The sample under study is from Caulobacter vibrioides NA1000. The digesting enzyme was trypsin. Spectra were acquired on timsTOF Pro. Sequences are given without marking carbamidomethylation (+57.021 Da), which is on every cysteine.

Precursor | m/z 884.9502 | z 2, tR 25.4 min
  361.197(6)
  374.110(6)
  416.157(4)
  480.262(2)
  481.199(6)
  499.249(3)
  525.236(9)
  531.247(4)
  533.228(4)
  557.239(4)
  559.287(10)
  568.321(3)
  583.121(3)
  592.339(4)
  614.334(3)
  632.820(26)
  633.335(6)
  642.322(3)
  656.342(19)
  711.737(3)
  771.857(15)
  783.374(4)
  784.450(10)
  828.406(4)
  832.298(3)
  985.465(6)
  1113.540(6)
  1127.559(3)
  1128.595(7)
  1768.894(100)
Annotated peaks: y5 = 559.287, y6 +P = 656.342, y10 = 1127.559, y11^2 +H = 632.820, y13^2 +YD = 771.857, y14^2 +L = 828.406, b5 = 642.322, b8 +LDD = 985.465, b9 +K = 1113.540, a5 = 614.334, precursor = 1768.894, internal-YDH = 416.157
Best hit: ILYDHLDDKPPASER (prob. 0.99)
Theoretical neutral mass: 1767.8792 Da; Error: +3.8 ppm; Intensity explained: 69%; Bond coverage: 7 of 14; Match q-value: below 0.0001; Observed mass: 1767.886 Da